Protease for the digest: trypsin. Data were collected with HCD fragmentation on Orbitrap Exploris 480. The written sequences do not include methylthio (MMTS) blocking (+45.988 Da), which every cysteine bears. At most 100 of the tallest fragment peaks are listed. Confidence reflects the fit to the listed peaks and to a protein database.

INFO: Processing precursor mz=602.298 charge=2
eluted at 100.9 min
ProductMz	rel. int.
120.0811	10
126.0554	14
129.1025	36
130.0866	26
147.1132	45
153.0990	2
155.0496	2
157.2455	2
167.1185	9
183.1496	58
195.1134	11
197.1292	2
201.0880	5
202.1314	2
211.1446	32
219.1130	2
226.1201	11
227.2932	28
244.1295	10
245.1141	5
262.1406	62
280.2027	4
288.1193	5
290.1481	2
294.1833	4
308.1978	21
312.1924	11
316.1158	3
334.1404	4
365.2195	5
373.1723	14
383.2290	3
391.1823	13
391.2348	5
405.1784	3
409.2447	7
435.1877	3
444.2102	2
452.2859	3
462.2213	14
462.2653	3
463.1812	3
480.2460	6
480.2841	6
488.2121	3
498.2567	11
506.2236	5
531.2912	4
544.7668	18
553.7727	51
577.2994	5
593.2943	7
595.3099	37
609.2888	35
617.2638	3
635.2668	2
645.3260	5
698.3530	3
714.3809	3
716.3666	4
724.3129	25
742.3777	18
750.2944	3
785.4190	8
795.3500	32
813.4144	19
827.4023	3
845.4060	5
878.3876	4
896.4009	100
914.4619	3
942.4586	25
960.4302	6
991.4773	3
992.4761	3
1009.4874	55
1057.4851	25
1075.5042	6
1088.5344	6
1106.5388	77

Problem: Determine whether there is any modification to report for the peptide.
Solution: The answer is no.

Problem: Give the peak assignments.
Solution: y1 +K (147.1132), y2 +D (262.1406), y3 +E (391.1823), y4 +A (462.2213), y5 +F (609.2888), y6 +D (724.3129), y7 +A (795.3500), y8 +T (896.4009), y9 +L (1009.4874), y10 +P (1106.5388), y10^2 (553.7727), b2 +PP (195.1134), b3 +L (308.1978), b4 +T (409.2447), b5 +A (480.2841), b6 +D (595.3099), b7 +F (742.3777), b8 +A (813.4144), b9 +E (942.4586), b10 +D (1057.4851), y1-18 (129.1025), y1-17 (130.0866), y2-18 (244.1295), y2-17 (245.1141), y3-18 (373.1723), y4-18 (444.2102), y8-18 (878.3876), y9-18 (991.4773), y10-18 (1088.5344), y10-18^2 (544.7668), b4-18 (391.2348), b6-18 (577.2994), a2 (167.1185), a3 (280.2027), a5 (452.2859), a7 (714.3809), a8 (785.4190), a9 (914.4619), prec-18^2 (593.2943), internal PL-28 (183.1496), internal AE (201.0880), internal PL (211.1446), internal FA (219.1130), internal TAD (288.1193), internal PLT-18 (294.1833), internal PLT (312.1924), internal AED (316.1158), internal ADF (334.1404), internal PLTA (383.2290), internal ADFA (405.1784), internal TADF (435.1877), internal DFAE (463.1812), internal PLTAD (498.2567), internal PLTADF (645.3260), F immonium (120.0811), y9-18 M+1 (992.4761)

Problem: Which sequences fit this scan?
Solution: PPLTADFAEDK 0.99

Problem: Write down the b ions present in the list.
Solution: b2, b3, b4, b5, b6, b7, b8, b9 and b10.

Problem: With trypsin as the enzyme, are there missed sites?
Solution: No, none.

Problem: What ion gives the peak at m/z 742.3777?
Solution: The peak at m/z 742.3777 comes from b7, that is, the first 7 residues (PPLTADF), charge 1+.